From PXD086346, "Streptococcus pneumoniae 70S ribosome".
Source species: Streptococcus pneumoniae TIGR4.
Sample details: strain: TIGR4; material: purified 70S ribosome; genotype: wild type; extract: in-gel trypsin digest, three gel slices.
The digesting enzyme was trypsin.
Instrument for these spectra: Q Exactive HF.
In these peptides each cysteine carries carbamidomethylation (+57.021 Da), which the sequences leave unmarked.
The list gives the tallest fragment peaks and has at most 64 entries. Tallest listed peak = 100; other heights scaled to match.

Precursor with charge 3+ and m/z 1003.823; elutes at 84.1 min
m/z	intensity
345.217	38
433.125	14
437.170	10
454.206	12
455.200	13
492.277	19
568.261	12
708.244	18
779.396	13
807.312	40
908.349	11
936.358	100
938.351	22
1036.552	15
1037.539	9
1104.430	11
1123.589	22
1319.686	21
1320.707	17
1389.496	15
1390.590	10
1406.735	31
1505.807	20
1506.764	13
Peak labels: 492.277 is y4; 1036.552 is y10; 1123.589 is y11; 1406.735 is y14; 1505.807 is y15
Assignment: MMGDGFAVEPANGNIVSPVSGTVSSIFPTK
Match confidence: 60%
Other possibilities: none